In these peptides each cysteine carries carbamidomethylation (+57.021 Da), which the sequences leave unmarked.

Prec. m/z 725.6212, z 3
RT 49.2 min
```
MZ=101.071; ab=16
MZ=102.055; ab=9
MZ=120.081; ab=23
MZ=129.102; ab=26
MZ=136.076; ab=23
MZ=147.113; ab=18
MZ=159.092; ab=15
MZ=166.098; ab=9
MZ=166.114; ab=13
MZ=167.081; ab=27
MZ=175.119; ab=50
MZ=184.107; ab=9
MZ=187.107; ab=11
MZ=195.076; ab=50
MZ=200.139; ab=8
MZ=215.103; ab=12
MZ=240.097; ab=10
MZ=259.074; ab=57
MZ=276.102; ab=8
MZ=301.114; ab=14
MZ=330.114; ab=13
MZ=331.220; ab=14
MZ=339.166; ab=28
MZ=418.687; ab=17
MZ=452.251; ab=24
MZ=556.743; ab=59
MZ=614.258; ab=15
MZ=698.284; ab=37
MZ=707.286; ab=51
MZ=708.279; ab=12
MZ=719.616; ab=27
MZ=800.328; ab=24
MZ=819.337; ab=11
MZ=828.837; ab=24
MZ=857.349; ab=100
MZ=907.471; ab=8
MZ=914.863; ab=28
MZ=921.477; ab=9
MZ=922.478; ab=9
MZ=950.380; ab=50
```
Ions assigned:
y14(2+) 857.349
y8(2+) 556.743
b2-17 259.074
y11(2+) 707.286
y16(2+) 950.380
y1 175.119
y11-18(2+) 698.284
y15(2+) 914.863
precursor-18(3+) 719.616
y12(2+) 800.328
y13(2+) 828.837
immonium F 120.081
y6(2+) 418.687
a1 101.071
y9(2+) 614.258
immonium W 159.092
internal ADGG 301.114
y2 331.220
b3-17 330.114
y2(2+) 166.114
y6-17 819.337
immonium E 102.055
b2 276.102
Best candidate: QM[Oxidation]ADGGWGEDFESCEERR - high
Mods: oxidation on M2
Bond coverage: 11 of 17
Protein's organism: Homo sapiens
Observed mass: 2173.842 Da
Stretches of unproven order: Q1-M2, G8-E9, F11-E12, S13-E16

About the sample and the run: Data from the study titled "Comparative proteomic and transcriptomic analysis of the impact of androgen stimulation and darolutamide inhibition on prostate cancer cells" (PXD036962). The sample was obtained from Homo sapiens. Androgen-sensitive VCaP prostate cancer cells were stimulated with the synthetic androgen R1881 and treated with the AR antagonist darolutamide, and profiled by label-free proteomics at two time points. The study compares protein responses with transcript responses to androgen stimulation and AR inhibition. Cleavage enzyme: trypsin. Fragmentation was carried out by HCD, with Q Exactive Plus as the instrument.